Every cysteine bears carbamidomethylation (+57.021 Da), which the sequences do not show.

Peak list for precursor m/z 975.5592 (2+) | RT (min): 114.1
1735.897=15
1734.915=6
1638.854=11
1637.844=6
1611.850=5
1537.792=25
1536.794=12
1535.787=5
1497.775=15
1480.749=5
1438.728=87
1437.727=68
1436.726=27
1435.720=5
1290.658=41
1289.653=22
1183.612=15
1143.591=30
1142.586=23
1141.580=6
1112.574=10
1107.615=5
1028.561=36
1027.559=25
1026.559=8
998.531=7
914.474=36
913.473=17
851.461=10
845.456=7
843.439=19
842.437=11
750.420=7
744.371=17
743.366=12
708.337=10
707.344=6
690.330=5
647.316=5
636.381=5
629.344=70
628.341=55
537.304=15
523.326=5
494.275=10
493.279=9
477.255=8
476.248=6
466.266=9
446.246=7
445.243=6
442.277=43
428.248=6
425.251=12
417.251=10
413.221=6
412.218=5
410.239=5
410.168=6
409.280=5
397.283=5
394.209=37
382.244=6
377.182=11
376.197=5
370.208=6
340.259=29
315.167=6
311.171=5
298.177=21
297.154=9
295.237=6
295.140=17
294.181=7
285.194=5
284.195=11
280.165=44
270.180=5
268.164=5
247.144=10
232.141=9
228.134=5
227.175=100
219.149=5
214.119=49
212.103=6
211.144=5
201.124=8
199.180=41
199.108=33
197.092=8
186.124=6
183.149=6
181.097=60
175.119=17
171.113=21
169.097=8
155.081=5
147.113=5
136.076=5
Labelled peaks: {"147.113": "y1+", "294.181": "y2+", "466.266": "y4+", "537.304": "y5+", "750.420": "y7+", "851.461": "y8+", "998.531": "y9+", "1112.574": "y10+", "1183.612": "y11+", "1497.775": "y15+", "227.175": "b2+", "340.259": "b3+", "1480.749": "y15-NH3+", "199.180": "a2+"}
Best hit: ILIIGGSIANFTNVAATFK, confident
Precursor error: +2.7 ppm
Explained intensity: 17%
Bonds covered: 12 of 18
Protein: ATP-citrate synthase (ACLY, P53396)
Protein positions: 337-355
Measured neutral mass: 1949.104 Da
Stretches of unproven order: G5-I8, N13-V14, A16-T17

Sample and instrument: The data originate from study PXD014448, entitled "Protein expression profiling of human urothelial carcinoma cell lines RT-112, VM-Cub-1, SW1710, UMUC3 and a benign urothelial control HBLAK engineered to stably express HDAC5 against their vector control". In terms of species, the sample is from Homo sapiens. Sample conditions: strain: RT-112; material: cultured cells; genotype: empty vector control; health: urothelial carcinoma; medium: DMEM GlutaMAX with 10% fetal calf serum. Proteolytic enzyme: trypsin. Instrument and fragmentation method: Q Exactive, HCD.